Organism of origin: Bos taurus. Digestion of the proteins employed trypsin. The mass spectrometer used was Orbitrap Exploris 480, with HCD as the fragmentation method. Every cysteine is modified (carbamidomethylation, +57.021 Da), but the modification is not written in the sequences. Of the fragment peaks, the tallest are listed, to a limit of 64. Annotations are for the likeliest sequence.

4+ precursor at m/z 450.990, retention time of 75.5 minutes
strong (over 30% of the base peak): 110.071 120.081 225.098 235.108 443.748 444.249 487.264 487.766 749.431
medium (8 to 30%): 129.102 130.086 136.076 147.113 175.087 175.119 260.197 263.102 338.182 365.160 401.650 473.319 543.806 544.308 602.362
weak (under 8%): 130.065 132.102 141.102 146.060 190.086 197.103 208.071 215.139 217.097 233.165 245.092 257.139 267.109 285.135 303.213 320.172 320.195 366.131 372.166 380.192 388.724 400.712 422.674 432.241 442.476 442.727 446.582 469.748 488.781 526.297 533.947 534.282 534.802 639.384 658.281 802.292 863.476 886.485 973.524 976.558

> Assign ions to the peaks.
147.11 = y1 +K, 260.20 = y2 +I, 526.30 = y4 +HE, 639.38 = y5 +L, 320.20 = y5++, 388.72 = y6++ +H, 863.48 = y7 +S, 432.24 = y7++, 976.56 = y8 +L, 488.78 = y8++, 129.10 = y1-H2O, 130.09 = y1-NH3, 110.07 = immonium H, 136.08 = immonium Y

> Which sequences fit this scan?
NPAYEHILSHLHEIK [99%]
Likely co-fragmented peptide: DFISHFEGLKR (3+, m/z 450.24): 175.12 = y1, 263.10 = b2, 303.21 = y2, 473.32 = y4, 602.36 = y5, 749.43 = y6, 886.49 = y7, 973.52 = y8